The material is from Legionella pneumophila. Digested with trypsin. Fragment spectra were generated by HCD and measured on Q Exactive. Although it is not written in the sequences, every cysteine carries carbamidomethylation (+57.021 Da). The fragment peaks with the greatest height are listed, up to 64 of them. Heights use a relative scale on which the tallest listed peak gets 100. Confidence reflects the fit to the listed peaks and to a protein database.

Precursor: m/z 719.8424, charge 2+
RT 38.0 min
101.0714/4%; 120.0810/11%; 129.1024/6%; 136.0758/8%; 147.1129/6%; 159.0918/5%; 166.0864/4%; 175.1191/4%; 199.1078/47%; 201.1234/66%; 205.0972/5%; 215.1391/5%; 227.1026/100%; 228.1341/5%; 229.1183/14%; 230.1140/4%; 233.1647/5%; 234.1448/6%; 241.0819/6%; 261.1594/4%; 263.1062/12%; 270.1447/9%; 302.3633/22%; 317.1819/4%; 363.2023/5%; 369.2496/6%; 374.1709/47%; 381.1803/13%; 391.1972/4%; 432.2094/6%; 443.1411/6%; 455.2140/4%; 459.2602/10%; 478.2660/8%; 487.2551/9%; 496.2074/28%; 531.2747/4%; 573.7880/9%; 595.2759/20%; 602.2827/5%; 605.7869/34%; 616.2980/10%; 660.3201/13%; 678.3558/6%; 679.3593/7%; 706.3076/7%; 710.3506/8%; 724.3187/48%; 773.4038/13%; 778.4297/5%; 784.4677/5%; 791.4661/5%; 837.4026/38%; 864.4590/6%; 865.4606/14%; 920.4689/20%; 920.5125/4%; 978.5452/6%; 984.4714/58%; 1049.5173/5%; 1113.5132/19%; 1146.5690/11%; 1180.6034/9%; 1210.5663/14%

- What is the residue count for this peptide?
  12 residues.

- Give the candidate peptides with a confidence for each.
  DLPEFIEVDM(ox)SK [99%]

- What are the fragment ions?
  120.0810 immonium F | 129.1024 y1-H2O | 147.1129 y1 | 199.1078 int PE-CO | 201.1234 a2 | 227.1026 int PE | 229.1183 b2 | 233.1647 int FI-CO | 234.1448 y2 | 261.1594 int FI | 317.1819 y3-CH4SO | 374.1709 int PEF | 381.1803 y3 | 432.2094 y4-CH4SO | 455.2140 b4 | 487.2551 int LPEF | 496.2074 y4 | 531.2747 y5-CH4SO | 573.7880 y10-CH4SO^2+ | 595.2759 y5 | 602.2827 b5 | 605.7869 y10^2+ | 616.2980 int PEFIE | 660.3201 y6-CH4SO | 706.3076 y6-H2O | 724.3187 y6 | 773.4038 y7-CH4SO | 837.4026 y7 | 920.4689 y8-CH4SO | 984.4714 y8 | 1049.5173 y9-CH4SO | 1113.5132 y9 | 1146.5690 y10-CH4SO | 1210.5663 y10